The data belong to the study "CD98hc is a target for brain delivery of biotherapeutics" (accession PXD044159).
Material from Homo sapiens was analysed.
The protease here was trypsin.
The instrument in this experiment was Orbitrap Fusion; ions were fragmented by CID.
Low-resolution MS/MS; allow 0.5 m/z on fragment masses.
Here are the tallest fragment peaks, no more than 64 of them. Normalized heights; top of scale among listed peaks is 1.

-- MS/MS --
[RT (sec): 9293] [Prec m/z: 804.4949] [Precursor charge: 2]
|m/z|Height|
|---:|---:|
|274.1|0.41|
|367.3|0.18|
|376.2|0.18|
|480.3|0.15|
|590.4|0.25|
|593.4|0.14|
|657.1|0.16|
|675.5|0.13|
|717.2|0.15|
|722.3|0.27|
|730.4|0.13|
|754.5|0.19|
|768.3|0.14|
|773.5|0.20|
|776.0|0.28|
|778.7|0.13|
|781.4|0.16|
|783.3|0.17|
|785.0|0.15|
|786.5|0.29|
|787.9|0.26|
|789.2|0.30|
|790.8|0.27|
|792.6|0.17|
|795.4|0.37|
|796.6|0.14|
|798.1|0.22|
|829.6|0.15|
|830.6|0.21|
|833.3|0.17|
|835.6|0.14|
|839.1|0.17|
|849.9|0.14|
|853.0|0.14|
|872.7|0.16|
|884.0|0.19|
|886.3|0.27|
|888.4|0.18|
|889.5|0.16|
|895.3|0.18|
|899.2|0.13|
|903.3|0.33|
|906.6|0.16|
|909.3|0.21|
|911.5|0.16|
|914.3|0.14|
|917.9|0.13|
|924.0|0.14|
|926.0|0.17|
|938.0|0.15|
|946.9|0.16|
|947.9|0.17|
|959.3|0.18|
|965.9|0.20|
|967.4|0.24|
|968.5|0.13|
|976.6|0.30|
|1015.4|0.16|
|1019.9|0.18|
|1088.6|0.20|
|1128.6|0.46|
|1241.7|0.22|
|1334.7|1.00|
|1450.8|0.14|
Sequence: [TMT6plex]-HILELASILDVR
Probability correct: 90%
Calculated monoisotopic mass: 1606.9609 Da
Mass error: +8.9 ppm
Matched intensity: 29%
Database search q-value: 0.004
Protein match: Protein SCAI (SCAI, Q8N9R8)
Stretches of unproven order: S7-D10, V11-R12
Ion assignments:
m/z 274.1: y(2)
m/z 773.5: y(7)
m/z 1015.4: y(9)
m/z 1128.6: y(10)
m/z 1241.7: y(11)
m/z 367.3: b(1)
m/z 480.3: b(2)
m/z 593.4: b(3)
m/z 722.3: b(4)
m/z 906.6: b(6)
m/z 1334.7: b(10)
m/z 1088.6: b(8)-H2O
m/z 795.4: prec-H2O++